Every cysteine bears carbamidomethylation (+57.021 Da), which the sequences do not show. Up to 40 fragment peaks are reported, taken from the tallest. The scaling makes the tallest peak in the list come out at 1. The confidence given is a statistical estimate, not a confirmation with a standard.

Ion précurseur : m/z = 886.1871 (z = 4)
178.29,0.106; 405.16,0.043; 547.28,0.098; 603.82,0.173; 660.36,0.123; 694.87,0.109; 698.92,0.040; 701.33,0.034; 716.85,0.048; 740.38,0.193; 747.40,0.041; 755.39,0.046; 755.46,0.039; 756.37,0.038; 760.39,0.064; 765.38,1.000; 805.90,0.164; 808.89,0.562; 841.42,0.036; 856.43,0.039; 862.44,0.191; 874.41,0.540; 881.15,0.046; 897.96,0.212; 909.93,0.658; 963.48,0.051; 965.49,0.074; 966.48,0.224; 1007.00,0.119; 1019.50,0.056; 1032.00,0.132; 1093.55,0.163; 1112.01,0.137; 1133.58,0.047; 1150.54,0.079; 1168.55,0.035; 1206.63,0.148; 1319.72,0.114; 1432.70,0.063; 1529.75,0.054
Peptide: DMIQNHLLQILCMIAMSPPSDLSADSIRDEK
Posterior probability: 0.99
Modified residues: only the fixed ones; Calculated monoisotopic mass: 3540.7085 Da; Error: +3.1 ppm; Explained intensity: 82%; Bonds covered: 13 of 30; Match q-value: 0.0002; Source protein: Glucose-6-phosphate 1-dehydrogenase (zwf, Q8XCJ6); Measured neutral mass: 3540.719 Da
Marked peaks:
- y6, 747.40
- y10, 1133.58
- y13 +PSD, 1432.70
- y13(2+), 716.85
- y14 +P, 1529.75
- y14(2+), 765.38
- y15(2+) +S, 808.89
- y16(2+) +M, 874.41
- y17(2+) +A, 909.93
- y18(2+) +I, 966.48
- y19(2+) +M, 1032.00
- y20(2+) +C, 1112.01
- y21(2+) +L, 1168.55
- b8, 965.49
- b9 +Q, 1093.55
- b10 +I, 1206.63
- b10(2+), 603.82
- b11 +L, 1319.72
- b12(2+) +C, 740.38
- b13(2+) +M, 805.90
- b15(2+) +IA, 897.96
- b16(2+) +M, 963.48
- b17(2+) +S, 1007.00
- y14-18(2+), 756.37
- internal LCM, 405.16
Another precursor seems to contribute: ILGLKPTVIFADQIMYTGFAYAAR (3+, m/z 887.15): y7 755.39, y8 856.43, y9 1019.50, y10 1150.54

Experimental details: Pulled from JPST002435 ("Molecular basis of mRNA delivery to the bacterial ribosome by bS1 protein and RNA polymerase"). organism=Escherichia coli. Sample details: fraction: peptide SEC fraction 6. Digestion: trypsin. Acquisition: HCD on Orbitrap Fusion Lumos.